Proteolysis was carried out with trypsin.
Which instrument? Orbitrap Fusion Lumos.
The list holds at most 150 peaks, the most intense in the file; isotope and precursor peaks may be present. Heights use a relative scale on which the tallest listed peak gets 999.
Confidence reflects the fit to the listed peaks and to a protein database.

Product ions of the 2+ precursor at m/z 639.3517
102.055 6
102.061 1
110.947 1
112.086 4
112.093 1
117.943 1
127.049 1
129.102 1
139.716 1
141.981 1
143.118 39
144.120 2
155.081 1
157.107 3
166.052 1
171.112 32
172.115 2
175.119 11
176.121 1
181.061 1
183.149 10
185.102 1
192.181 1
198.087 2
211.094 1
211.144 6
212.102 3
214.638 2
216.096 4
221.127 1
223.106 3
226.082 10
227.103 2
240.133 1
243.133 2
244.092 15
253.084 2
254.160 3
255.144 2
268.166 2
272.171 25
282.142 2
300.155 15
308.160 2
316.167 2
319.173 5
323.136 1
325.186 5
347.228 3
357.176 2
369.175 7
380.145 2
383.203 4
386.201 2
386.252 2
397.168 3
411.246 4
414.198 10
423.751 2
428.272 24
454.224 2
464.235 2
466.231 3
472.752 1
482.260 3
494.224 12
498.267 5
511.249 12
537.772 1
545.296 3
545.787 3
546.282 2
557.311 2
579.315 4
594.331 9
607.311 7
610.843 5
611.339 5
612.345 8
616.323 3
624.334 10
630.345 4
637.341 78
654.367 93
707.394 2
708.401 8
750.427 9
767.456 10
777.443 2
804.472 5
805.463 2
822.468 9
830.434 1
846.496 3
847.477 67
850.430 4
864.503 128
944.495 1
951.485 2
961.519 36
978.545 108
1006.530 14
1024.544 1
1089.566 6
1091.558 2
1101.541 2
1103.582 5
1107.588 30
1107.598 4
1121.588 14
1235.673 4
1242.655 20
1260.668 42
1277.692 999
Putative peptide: GLENPLPERPR
Match probability: 0.99
Modified residues: none
Chemical formula: C55H92N18O17
Calculated mass: 1276.6888 Da
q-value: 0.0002
Measured neutral mass: 1276.689 Da
Order not shown by the fragments: none
Peak assignments:
ion	m/z
immonium E	102.055
immonium R-NH3	112.086
a2	143.118
a2 13C	144.120
y1-H2O	157.107
b2	171.112
b2 13C	172.115
y1	175.119
y1 13C	176.121
internal PL-CO	183.149
internal PL	211.144
internal NP	212.102
internal EN-CO	216.096
internal EN-H2O	226.082
internal PE	227.103
internal LE	243.133
internal EN	244.092
y2-H2O	254.160
y2-NH3	255.144
y2	272.171
b3-H2O	282.142
b3	300.155
y5-NH3^2	319.173
internal NPL	325.186
internal LEN	357.176
internal PER	383.203
a4	386.201
b4-NH3	397.168
y3-NH3	411.246
b4	414.198
y7-H2O^2	423.751
y3	428.272
b5-NH3	494.224
b5	511.249
y9-H2O^2	545.296
y9-NH3^2	545.787
y4	557.311
b6-NH3	607.311
y10^2	610.843
b6	624.334
p-H2O^2	630.345
y5-NH3	637.341
y5	654.367
y6-NH3	750.427
y6	767.456
y7-H2O	846.496
y7-NH3	847.477
b8	850.430
y7	864.503
y8-NH3	961.519
y8	978.545
b9	1006.530
b10	1103.582
y9	1107.588
p	1277.692